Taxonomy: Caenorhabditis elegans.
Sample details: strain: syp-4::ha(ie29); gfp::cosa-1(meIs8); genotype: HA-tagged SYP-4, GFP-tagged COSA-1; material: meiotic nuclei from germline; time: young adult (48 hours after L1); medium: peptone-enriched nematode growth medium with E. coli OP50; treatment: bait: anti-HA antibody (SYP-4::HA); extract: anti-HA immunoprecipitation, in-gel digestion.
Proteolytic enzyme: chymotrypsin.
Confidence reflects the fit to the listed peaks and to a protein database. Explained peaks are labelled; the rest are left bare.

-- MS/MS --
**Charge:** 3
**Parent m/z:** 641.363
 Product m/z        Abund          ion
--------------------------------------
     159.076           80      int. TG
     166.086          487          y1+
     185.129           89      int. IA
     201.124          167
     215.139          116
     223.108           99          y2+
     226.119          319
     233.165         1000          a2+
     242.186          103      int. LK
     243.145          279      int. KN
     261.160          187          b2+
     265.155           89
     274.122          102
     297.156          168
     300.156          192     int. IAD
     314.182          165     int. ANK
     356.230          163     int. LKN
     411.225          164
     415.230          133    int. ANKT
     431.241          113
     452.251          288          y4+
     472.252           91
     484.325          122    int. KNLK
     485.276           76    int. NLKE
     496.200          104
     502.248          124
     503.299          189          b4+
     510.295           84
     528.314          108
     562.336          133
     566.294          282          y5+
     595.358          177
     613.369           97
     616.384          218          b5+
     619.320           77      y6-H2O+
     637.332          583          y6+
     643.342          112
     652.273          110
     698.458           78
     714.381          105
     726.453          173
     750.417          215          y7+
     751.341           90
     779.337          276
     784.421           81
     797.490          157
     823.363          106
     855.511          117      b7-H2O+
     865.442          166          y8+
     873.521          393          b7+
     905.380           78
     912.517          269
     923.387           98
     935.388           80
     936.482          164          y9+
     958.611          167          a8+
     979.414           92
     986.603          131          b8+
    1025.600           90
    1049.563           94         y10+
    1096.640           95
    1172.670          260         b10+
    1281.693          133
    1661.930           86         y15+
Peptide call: FLKNLKEIADIANKTGF [0.99]
Modified residues: none; Molecular formula: C89H144N22O25; Calculated monoisotopic mass: 1921.0673 Da; Intensity explained: 60%; Backbone bonds with an ion: 12 of 16; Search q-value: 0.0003; Protein match: Phosphoethanolamine N-methyltransferase 2 (pmt-2, Q22993); Residues: 350-366; Species: Caenorhabditis elegans; Measured neutral mass: 1921.067 Da